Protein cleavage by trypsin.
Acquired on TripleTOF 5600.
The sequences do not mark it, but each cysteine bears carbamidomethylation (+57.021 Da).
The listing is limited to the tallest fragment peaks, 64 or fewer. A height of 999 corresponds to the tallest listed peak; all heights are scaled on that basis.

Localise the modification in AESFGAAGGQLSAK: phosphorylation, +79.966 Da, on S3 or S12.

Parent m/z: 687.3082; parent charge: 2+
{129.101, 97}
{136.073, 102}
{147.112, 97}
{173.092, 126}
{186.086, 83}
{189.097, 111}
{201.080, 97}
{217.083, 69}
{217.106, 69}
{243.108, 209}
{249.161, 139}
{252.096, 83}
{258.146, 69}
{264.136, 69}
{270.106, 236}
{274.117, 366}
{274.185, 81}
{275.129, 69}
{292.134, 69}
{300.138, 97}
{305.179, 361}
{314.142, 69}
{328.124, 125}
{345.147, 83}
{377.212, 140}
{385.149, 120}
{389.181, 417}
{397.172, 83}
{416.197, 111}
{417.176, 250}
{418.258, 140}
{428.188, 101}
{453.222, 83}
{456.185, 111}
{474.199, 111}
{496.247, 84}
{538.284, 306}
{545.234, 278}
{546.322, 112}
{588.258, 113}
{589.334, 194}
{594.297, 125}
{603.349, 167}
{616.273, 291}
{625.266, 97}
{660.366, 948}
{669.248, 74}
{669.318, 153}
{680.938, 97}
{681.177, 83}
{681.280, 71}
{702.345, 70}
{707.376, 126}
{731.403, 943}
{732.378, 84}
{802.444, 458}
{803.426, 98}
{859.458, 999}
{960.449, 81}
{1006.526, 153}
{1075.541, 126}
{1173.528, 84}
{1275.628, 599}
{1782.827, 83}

S3 is the site: AES(ph)FGAAGGQLSAK. On the basis of y7 at 660.366, y8 at 731.403 and y10 at 859.458, the site that fits is S3, not S12.

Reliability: confident
Fragment annotation:
y10 859.458
y7 660.366
y8 731.403
y9 802.444
y3 305.179
y12-H3PO4++ 538.284
b7-H3PO4 616.273
b6-H3PO4 545.234
b4-H3PO4 417.176
b3-H3PO4 270.106
GGQ internal 243.108
y6 603.349
y11 1006.526
y4 418.258
a2 173.092
y12-H3PO4 1075.541
y5 546.322
b5-H3PO4 474.199
y1-H2O 129.101
y1 147.112
y12 1173.528
GQ internal 186.086
AGGQ internal 314.142